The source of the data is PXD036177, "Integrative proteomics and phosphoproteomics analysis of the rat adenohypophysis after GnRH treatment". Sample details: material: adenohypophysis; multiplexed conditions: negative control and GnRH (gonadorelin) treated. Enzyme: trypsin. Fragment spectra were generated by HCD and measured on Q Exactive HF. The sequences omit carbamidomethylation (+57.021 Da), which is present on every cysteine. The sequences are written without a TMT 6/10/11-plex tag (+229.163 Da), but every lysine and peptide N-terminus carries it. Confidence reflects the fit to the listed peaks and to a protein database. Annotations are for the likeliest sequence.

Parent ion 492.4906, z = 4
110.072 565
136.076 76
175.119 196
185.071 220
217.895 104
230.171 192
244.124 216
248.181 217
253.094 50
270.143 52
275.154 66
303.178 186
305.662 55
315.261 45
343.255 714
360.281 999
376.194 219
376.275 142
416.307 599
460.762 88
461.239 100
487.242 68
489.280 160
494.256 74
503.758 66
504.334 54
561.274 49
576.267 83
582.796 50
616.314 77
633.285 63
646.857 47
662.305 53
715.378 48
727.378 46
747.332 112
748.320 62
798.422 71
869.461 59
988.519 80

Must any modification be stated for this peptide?
None to report.

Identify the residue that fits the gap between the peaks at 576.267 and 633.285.
The spacing of 57.018 matches glycine (G), whose residue mass is 57.021.

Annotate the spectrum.
110.07 Imm-H | 376.19 y3+ | 175.12 y1+ | 230.17 tag ion | 489.28 y4+ | 747.33 b5+ | 461.24 b2+ | 576.27 b3+ | 988.52 y9-H2O+ | 798.42 y7+ | 503.76 y9++ | 633.29 b4+ | 869.46 y8+ | 662.31 b11-H2O++ | 561.27 y10++ | 727.38 y6+

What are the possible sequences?
ACDGNVDHAATHISNR
Probability correct: 99%

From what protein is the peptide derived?
Negative regulator of ubiquitin-like proteins 1 (Nub1, A0ABK0LZ87), residues 405 to 420.

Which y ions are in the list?
y1, y3, y4, y6, y7, y8, y9 and y10.